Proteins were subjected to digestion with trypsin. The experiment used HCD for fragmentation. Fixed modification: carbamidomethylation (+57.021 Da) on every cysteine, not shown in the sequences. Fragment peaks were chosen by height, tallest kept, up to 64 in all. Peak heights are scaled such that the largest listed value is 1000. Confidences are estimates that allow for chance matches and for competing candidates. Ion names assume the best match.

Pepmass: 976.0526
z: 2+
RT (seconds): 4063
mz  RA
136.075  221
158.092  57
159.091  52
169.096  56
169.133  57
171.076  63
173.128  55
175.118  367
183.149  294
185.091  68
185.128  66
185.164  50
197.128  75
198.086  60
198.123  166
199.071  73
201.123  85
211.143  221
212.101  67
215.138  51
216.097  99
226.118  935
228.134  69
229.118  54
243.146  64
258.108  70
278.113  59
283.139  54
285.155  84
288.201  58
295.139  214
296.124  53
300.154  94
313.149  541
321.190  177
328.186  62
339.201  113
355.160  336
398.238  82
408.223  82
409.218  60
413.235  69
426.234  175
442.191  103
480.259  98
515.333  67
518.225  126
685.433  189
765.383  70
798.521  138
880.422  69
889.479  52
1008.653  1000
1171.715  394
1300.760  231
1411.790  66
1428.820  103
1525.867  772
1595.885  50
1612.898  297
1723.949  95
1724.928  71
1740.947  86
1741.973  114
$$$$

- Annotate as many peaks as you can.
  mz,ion
175.118,y1
288.201,y2
515.333,y4
685.433,y6
798.521,y7
1008.653,y9
1171.715,y10
1300.760,y11
1428.820,y12
1525.867,y13
1612.898,y14
1740.947,y15
211.143,b2
339.201,b3
426.234,b4
158.092,y1-NH3
1411.790,y12-NH3
1595.885,y14-NH3
321.190,b3-H2O
408.223,b4-H2O
183.149,a2
398.238,a4
185.091,internal SP
198.086,internal QS-H2O
198.123,internal PQ-CO
216.097,internal QS
226.118,internal PQ
228.134,internal LN
258.108,internal QE
285.155,internal GLN
295.139,internal PQS-H2O
313.149,internal PQS
355.160,internal PQE
442.191,internal SPQE
518.225,internal PQEY
136.075,imm Y

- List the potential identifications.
  LPQSPQEYPILGLNLLR (firm)

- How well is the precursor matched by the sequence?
  The error is -1.6 ppm relative to the theoretical m/z of 976.0542.